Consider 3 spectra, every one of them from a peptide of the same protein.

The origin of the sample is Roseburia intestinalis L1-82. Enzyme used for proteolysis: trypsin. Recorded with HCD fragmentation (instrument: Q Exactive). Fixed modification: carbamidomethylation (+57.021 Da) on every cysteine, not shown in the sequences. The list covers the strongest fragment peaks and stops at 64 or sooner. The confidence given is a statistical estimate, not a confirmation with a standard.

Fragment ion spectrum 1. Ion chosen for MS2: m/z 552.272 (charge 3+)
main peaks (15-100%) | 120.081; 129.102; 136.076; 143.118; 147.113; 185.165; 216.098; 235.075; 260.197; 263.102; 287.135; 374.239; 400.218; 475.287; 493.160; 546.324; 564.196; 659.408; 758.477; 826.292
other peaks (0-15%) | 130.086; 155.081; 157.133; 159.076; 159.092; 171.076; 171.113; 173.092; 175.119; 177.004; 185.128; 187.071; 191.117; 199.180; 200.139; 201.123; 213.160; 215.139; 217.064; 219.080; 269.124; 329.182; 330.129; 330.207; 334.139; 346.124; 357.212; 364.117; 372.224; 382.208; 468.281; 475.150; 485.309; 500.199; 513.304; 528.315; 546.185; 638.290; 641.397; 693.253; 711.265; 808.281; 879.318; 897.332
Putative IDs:
* M[Oxidation]SEEAFDAVIATNLK | very strong, 99%
Peak assignments: 120.081: imm F | 129.102: y1-H2O | 130.086: y1-NH3 | 143.118: internal AV-CO | 147.113: y1 | 155.081: internal AT-H2O | 157.133: internal IA-CO | 159.076: internal DA-CO | 171.076: b2-CH4SO | 171.113: internal AV | 173.092: internal AT | 185.128: internal IA | 185.165: internal VI-CO | 187.071: internal DA | 213.160: internal VI | 216.098: internal TN | 217.064: b2-H2O | 235.075: b2 | 260.197: y2 | 263.102: internal FD | 269.124: internal ATN-H2O | 287.135: internal ATN | 329.182: internal TNL | 330.129: internal EEA | 330.207: y6++ | 334.139: internal AFD | 346.124: internal SEE | 357.212: y3-NH3 | 364.117: b3 | 374.239: y3 | 400.218: internal IATN | 475.150: b4-H2O | 475.287: y4 | 493.160: b4 | 500.199: b5-CH4SO | 528.315: y5-H2O | 546.185: b5-H2O | 546.324: y5 | 564.196: b5 | 641.397: y6-H2O | 659.408: y6 | 693.253: b6-H2O | 711.265: b6 | 758.477: y7 | 808.281: b7-H2O | 826.292: b7 | 879.318: b8-H2O | 897.332: b8

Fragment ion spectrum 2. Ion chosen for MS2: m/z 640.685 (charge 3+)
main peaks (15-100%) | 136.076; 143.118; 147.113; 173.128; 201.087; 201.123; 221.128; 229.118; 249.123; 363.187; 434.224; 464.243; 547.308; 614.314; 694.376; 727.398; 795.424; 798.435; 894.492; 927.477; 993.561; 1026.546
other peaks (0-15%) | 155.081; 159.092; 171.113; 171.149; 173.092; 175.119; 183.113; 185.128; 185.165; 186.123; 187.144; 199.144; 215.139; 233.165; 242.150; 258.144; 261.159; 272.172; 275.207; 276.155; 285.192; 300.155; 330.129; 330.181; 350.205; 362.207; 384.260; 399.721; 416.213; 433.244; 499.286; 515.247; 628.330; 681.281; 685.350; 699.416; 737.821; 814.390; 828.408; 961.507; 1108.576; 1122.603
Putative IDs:
* VGKVDDIAEVVTFLASEK | very strong, 99%
Peak assignments: 147.113: y1 | 171.149: internal VV-CO | 173.092: y3-H2O++ | 173.128: internal VT-CO | 183.113: internal VT-H2O | 185.128: internal IA | 186.123: internal GK | 199.144: internal VV | 201.087: internal AE | 201.123: internal VT | 221.128: internal TF-CO | 229.118: internal DI | 233.165: internal FL-CO | 249.123: internal TF | 258.144: y2-H2O | 261.159: internal FL | 276.155: y2 | 285.192: b3 | 300.155: internal DIA | 330.129: internal VDD | 362.207: internal TFL | 363.187: y3 | 384.260: b4 | 399.721: b8++ | 416.213: y4-H2O | 433.244: internal TFLA | 434.224: y4 | 464.243: b9++ | 499.286: b5 | 547.308: y5 | 614.314: b6 | 694.376: y6 | 727.398: b7 | 795.424: y7 | 798.435: b8 | 894.492: y8 | 927.477: b9 | 993.561: y9 | 1026.546: b10 | 1122.603: y10

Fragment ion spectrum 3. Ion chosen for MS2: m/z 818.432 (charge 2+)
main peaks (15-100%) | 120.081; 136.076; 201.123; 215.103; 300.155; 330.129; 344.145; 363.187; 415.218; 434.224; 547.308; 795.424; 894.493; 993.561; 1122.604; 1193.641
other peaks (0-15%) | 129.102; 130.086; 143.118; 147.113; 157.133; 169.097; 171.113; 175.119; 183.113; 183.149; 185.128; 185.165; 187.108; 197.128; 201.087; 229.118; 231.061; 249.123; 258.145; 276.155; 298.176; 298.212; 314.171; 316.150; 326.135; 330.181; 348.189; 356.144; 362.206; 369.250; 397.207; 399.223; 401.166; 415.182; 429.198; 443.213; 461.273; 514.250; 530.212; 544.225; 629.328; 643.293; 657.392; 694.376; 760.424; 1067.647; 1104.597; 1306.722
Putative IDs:
* VDDIAEVVTFLASEK | very strong, 99%
Peak assignments: 120.081: imm F | 129.102: y1-H2O | 130.086: y1-NH3 | 147.113: y1 | 157.133: internal IA-CO | 183.113: internal VT-H2O | 185.128: internal IA | 187.108: a2 | 201.087: internal AE | 201.123: internal VT | 215.103: b2 | 229.118: internal DI | 231.061: internal DD | 249.123: internal TF | 258.145: y2-H2O | 276.155: y2 | 300.155: internal DIA | 314.171: internal IAE | 330.129: b3 | 330.181: internal VTF-H2O | 344.145: internal DDI | 348.189: internal VTF | 362.206: internal TFL | 363.187: y3 | 399.223: internal AEVV | 415.182: internal DDIA | 415.218: a4 | 429.198: internal DIAE | 434.224: y4 | 443.213: b4 | 461.273: internal VTFL | 514.250: b5 | 547.308: y5 | 643.293: b6 | 694.376: y6 | 795.424: y7 | 894.493: y8 | 993.561: y9 | 1104.597: y10-H2O | 1122.604: y10 | 1193.641: y11 | 1306.722: y12

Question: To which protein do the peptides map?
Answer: 3-oxoacyl-[acyl-carrier-protein] reductase (fabG, C7G5L0).

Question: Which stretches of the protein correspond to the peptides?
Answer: MSEEAFDAVIATNLK (101-115), VGKVDDIAEVVTFLASEK (212-229), VDDIAEVVTFLASEK (215-229).

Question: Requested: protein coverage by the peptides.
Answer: Covered residues: 33/246 (13%).